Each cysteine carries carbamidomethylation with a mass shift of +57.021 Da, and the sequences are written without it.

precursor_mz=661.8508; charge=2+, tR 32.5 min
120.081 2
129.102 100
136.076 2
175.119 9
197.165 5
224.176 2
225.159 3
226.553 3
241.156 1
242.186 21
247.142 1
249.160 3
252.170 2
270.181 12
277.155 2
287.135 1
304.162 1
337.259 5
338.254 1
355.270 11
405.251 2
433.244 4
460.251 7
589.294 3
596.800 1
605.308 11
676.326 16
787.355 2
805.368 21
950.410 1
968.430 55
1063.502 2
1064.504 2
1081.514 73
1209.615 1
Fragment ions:
y1 +R	175.12
y2 +E	304.16
y4 +GV	460.25
y5 +E	589.29
y6 +S	676.33
y7 +E	805.37
y8 +Y	968.43
y9 +L	1081.51
y10 +K	1209.62
y10++	605.31
b2 +LK	242.19
b3 +L	355.27
y2-NH3	287.14
y7-H2O	787.36
y9-H2O	1063.50
y10-NH3++	596.80
b2-H2O	224.18
b2-NH3	225.16
b3-H2O	337.26
LY-CO internal	249.16
LY internal	277.16
KLY internal	405.25
imm. Y	136.08
y9-H2O M+1	1064.50
Top candidate: LKLYESEGVER
Chance of being right: 0.99
Modified residues: none; Molecular formula: C58H95N15O20; Cleavages seen: 9 of 10; Source protein: ABC-type sugar transport system, periplasmic component (Ferpe_0448, H9UAP5); Location: 336-346; Organism: Fervidobacterium pennivorans; Neutral mass: 1321.687 Da

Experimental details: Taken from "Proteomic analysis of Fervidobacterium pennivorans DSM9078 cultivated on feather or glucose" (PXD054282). Species sampled: Fervidobacterium pennivorans DSM 9078. Sample details: strain: DSM 9078; genome: CP003260. Proteins were cut into peptides with trypsin. Recorded on Orbitrap Exploris 480.